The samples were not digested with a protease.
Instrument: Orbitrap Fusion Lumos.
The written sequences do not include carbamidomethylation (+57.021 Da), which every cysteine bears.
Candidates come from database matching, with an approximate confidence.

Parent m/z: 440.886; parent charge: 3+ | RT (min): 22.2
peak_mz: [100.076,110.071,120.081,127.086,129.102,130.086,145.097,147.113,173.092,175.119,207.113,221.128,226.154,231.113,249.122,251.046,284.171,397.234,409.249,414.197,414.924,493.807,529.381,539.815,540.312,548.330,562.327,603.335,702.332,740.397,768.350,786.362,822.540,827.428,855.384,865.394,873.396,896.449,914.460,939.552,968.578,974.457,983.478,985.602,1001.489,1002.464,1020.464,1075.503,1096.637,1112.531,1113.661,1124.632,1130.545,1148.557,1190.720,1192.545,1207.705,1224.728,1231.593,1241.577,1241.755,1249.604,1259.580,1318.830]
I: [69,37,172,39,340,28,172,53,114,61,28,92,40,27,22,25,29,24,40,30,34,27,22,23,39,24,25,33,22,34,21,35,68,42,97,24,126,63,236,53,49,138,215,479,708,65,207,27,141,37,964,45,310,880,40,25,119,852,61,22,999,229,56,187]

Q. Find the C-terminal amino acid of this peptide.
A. Lysine (K)

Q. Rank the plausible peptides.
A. ATFSSSHRYHK
Est. probability: 0.99

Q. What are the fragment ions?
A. 147.113 is y1; 284.171 is y2; 603.335 is y4; 740.397 is y5; 827.428 is y6; 914.460 is y7; 1001.489 is y8; 1148.557 is y9; 1249.604 is y10; 173.092 is b2; 129.102 is y1-H2O; 130.086 is y1-NH3; 896.449 is y7-H2O; 983.478 is y8-H2O; 1130.545 is y9-H2O; 1231.593 is y10-H2O; 145.097 is a2; 110.071 is imm. H; 120.081 is imm. F

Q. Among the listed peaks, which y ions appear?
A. y1, y2, y4, y5, y6, y7, y8, y9 and y10.

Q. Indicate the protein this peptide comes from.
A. Protein transport protein Sec31A (SEC31A, O94979), residues 61 to 71.

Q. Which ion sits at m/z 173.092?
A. The ion at m/z 173.092 is b2, corresponding to the first 2 residues (AT), charge 1+.

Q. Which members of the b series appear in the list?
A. b2.